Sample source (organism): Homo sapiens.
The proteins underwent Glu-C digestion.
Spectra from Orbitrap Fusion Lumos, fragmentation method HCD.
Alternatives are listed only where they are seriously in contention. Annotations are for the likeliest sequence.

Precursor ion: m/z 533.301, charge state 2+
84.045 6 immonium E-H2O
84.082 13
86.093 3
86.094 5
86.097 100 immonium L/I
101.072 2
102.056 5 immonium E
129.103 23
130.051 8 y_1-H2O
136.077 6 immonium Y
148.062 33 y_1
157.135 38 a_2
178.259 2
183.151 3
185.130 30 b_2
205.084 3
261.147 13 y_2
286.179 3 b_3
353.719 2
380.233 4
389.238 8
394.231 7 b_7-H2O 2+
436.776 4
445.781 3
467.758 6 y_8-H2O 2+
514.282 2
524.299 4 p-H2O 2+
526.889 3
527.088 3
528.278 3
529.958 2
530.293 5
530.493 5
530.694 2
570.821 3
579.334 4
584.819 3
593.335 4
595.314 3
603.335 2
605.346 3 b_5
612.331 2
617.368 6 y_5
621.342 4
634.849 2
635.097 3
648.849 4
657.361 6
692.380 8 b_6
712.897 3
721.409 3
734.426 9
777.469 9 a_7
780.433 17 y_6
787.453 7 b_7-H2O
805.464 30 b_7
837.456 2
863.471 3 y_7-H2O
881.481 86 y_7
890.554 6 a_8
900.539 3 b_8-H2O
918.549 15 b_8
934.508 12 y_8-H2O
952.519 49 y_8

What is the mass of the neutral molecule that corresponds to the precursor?
With 1.00728 as the proton mass, (m/z − 1.00728) × 2 = 1064.587 Da.

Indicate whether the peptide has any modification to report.
Modifications to report: none.

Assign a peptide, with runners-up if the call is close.
IATYRSLLE (very high, 99%)

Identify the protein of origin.
Keratin, type I cytoskeletal 15 (KRT15, P19012), residues 403 to 411 (other genes whose proteins hold it: 2).

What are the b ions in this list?
b2, b3, b5, b6, b7 and b8.

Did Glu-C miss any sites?
Missed sites: 0.

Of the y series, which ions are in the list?
y1, y2, y5, y6, y7 and y8.